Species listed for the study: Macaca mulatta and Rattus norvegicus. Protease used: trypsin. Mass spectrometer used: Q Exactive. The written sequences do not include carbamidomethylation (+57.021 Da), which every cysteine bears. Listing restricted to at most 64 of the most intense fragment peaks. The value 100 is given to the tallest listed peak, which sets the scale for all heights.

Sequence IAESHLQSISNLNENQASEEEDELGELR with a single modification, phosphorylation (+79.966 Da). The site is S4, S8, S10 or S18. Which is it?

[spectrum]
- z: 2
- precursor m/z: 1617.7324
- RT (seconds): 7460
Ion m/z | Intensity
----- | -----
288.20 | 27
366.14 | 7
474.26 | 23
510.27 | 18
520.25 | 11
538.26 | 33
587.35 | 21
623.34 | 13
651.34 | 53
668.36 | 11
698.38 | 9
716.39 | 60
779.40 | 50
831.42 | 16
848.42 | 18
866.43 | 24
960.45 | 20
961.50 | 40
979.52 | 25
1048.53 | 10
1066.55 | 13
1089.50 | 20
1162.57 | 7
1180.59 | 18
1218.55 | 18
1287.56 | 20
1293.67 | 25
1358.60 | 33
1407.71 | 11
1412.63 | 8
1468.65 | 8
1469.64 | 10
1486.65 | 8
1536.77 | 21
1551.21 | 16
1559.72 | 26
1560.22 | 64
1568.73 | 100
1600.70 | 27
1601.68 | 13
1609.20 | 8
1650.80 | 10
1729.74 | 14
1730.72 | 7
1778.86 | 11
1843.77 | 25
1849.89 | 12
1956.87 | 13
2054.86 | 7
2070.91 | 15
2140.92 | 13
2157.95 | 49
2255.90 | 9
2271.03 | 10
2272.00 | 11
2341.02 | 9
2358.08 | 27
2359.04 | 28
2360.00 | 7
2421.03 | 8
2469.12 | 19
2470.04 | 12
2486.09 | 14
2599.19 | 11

The modified residue is S18: IAESHLQSISNLNENQAS[Phospho]EEEDELGELR. b11 at 1180.59, b12 at 1293.67 and b14 at 1536.77 can be matched with the modification on S18, but not with it on S10. Localization to S18 is in line with b8 at 866.43, b9 at 979.52 and b12 at 1293.67; localization to S8 is not. Modification at S18 explains b5 at 538.26, b6 at 651.34 and b7 at 779.40; modification at S4 does not.

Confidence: 0.99
Matched peaks: 288.20 = y2; 474.26 = y4; 510.27 = a5; 520.25 = b5-H2O; 538.26 = b5; 587.35 = y5; 623.34 = a6; 651.34 = b6; 698.38 = y6-H2O; 716.39 = y6; 779.40 = b7; 831.42 = y7; 848.42 = b8-H2O; 866.43 = b8; 960.45 = y8; 961.50 = b9-H2O; 979.52 = b9; 1048.53 = b10-H2O; 1066.55 = b10; 1089.50 = y9; 1162.57 = b11-H2O; 1180.59 = b11; 1218.55 = y10; 1287.56 = y11-H3PO4; 1293.67 = b12; 1358.60 = y12-H3PO4; 1407.71 = b13; 1486.65 = y13-H3PO4; 1536.77 = b14; 1568.73 = precursor-H3PO4²⁺; 1600.70 = y14-H3PO4; 1609.20 = precursor-NH3²⁺; 1650.80 = b15; 1729.74 = y15-H3PO4; 1778.86 = b16; 1843.77 = y16-H3PO4; 1849.89 = b17; 1956.87 = y17-H3PO4; 2070.91 = y18-H3PO4; 2157.95 = y19-H3PO4; 2255.90 = y19; 2271.03 = y20-H3PO4; 2486.09 = y22-H3PO4; 2599.19 = y23-H3PO4